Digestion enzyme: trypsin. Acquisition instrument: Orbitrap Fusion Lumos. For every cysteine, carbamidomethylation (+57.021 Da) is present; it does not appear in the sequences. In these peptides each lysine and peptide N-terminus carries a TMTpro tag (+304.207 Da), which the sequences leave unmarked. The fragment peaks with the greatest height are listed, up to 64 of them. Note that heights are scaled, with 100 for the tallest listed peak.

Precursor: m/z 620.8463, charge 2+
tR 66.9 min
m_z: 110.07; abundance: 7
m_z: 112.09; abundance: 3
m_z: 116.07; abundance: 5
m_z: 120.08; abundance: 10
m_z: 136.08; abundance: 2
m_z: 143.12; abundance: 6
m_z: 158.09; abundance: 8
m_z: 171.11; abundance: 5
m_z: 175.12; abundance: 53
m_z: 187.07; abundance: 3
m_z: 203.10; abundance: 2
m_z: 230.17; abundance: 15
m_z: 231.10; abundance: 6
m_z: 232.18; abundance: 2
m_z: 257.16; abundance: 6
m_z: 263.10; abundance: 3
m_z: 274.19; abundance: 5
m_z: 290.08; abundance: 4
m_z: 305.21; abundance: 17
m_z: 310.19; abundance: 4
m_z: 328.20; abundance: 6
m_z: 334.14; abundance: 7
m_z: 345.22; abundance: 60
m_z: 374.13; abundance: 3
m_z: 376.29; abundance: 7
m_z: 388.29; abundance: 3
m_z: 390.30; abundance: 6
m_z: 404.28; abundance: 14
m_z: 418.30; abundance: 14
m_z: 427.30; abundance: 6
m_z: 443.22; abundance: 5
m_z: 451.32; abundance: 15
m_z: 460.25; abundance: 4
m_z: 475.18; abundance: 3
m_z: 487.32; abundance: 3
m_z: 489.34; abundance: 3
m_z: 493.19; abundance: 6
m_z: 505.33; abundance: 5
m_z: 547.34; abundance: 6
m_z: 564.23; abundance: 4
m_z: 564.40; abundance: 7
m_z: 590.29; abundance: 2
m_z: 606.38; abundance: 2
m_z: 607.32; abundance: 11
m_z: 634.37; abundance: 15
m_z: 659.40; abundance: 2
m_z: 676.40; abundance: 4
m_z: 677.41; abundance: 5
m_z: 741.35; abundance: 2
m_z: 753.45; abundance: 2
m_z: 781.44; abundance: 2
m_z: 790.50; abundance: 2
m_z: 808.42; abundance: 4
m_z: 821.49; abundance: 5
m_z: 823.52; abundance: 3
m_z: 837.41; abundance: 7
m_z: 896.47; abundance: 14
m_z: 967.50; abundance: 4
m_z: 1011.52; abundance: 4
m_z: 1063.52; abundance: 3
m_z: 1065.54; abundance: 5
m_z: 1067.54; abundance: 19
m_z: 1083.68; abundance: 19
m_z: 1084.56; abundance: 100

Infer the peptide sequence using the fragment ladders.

Precursor neutral mass is 1239.678 Da (m/z 620.8463, charge state 2+).

The y ions, taken from the C-terminus, build up from water plus a proton (19.018):
y1 175.12: +156.10 = R
y2 274.19: +99.07 = V
y3 345.22: +71.03 = A
y4 460.25: +115.03 = D
y5 607.32: +147.07 = F
y7 837.41: +230.09 = maybe E + T, or M + V; order not shown
Interval from the last y ion to the full peptide (MH+): 403.28 = V with the terminal +304.21

b series, reading in from the N-terminus, initial value a proton (1.007):
b1 404.28: +403.27 = V with the terminal +304.21
b2 505.33: +101.05 = T
b3 634.37: +129.04 = E
b4 781.44: +147.07 = F
b5 896.47: +115.03 = D
b6 967.50: +71.03 = A
Gap from the last b ion to MH+ - H2O: 255.17 = maybe R + V; order not shown

Calculated mass 1239.678 Da; matched peptide VTEFDAVR.

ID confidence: 0.99
What each peak is:
112.09 imm. R-NH3
120.08 imm. F
143.12 internal AV-CO
158.09 y1-NH3
171.11 internal AV
175.12 y1
187.07 internal DA
203.10 internal TE-CO
231.10 internal TE
257.16 y2-NH3
263.10 internal FD
274.19 y2
305.21 intact tag
328.20 y3-NH3
334.14 internal FDA
345.22 y3
376.29 a1
404.28 b1
443.22 y4-NH3
460.25 y4
487.32 b2-H2O
493.19 internal TEFD
505.33 b2
590.29 y5-NH3
606.38 a3
607.32 y5
634.37 b3
753.45 a4
781.44 b4
837.41 y7
896.47 b5
967.50 b6